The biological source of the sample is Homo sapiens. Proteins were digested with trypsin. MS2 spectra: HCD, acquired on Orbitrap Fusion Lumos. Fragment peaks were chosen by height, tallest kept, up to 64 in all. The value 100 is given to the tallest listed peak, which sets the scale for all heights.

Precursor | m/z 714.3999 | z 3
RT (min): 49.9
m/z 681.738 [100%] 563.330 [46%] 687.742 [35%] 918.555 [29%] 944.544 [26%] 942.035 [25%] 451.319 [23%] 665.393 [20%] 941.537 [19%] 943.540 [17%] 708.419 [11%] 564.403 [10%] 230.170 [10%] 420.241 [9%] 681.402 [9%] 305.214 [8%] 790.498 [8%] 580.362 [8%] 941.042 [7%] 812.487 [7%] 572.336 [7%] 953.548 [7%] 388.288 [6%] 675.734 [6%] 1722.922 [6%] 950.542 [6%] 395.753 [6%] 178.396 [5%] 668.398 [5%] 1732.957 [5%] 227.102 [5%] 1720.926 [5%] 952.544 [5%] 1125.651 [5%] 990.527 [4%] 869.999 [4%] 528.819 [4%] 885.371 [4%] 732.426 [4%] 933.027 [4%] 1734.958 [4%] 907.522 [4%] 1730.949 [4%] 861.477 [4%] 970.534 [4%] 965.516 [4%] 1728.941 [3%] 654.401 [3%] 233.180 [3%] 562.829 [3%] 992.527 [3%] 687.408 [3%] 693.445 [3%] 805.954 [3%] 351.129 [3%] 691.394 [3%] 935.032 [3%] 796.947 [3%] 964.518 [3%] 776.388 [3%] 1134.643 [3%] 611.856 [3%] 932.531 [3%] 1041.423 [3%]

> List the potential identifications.
[TMTpro]-DGK[TMTpro]FS[Phospho]PIQEK[TMTpro] 99%

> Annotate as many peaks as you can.
681.738 → prec-H3PO4+++
563.330 → y2-NH3
918.555 → y5
451.319 → y1
708.419 → y3
420.241 → b1
305.214 → whole tag
580.362 → y2
812.487 → y9-H3PO4++
668.398 → b7-H3PO4++
1125.651 → b5-H3PO4
528.819 → b4++
732.426 → b8-H3PO4++
861.477 → y9++
691.394 → y3-NH3
796.947 → b9-H3PO4++
1134.643 → y7-H3PO4
611.856 → b6-H3PO4++

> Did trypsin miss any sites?
The chain stayed uncut after K3, which makes 1.

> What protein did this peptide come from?
Mitotic checkpoint serine/threonine-protein kinase BUB1 (BUB1, O43683), residues 651 to 660.

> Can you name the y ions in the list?
y1, y2, y3, y5 and y9.

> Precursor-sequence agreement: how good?
That is an error of +1.3 ppm, since the calculated m/z is 714.3990.